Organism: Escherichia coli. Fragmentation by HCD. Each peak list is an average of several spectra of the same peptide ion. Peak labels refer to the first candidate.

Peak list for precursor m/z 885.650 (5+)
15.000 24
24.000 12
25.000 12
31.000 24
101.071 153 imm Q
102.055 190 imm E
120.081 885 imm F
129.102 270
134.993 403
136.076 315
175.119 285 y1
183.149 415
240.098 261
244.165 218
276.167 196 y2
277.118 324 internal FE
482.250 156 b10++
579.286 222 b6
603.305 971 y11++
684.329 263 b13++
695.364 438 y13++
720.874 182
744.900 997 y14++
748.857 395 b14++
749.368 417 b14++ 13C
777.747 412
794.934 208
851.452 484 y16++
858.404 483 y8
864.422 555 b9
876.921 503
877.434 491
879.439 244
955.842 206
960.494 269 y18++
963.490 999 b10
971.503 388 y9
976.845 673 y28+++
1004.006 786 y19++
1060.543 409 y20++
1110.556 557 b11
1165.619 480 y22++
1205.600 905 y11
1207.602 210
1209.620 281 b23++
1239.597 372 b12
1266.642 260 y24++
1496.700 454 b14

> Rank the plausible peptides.
GEIHAAGLDVFEQEPLSVDSPLLSM[Oxidation]ANVVALPHIGSATHETR - almost certain

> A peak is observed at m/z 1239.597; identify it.
The peak at m/z 1239.597 is assigned to b12, which represents the first 12 residues (GEIHAAGLDVFE), charge 1+.